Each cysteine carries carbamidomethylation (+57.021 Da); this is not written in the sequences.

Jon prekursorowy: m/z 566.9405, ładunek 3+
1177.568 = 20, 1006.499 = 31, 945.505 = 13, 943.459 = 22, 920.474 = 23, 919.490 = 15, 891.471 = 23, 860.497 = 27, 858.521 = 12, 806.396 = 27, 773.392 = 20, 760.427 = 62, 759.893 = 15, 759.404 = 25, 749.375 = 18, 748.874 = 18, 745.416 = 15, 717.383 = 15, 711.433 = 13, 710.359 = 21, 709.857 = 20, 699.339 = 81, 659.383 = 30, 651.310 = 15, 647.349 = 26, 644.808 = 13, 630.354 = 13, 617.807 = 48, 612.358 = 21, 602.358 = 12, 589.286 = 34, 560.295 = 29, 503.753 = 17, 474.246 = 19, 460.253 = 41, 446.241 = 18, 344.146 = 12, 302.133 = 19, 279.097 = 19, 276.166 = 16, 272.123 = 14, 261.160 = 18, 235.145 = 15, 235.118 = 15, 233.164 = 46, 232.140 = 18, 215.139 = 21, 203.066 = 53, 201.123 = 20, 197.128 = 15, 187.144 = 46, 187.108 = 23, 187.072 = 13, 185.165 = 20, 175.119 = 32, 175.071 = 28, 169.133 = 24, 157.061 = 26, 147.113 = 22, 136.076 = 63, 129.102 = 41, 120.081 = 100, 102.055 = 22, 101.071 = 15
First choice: SDVYDLDMTGKIEGR
Conf.: 0.50
Other possibilities: SDVYDIDMTGKIEGR, 0.50
Mass alone cannot separate the I and L versions.
Marked peaks, taking the likeliest candidate:
102.055	imm E
136.076	imm Y
175.071	a2
175.119	y1
203.066	b2
232.140	y2
302.133	b3
344.146	int DLD
446.241	y8^2
503.753	y9^2
560.295	y10^2
602.358	y5
617.807	y11^2
659.383	y6
699.339	y12^2
748.874	y13^2
749.375	y13^2 isotope
760.427	y7
891.471	y8
1006.499	y9

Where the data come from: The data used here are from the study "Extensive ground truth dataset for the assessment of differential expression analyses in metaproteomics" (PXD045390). Proteins were proteolysed with trypsin. The fragmentation method was HCD, and the measurements were made on Orbitrap Exploris 480.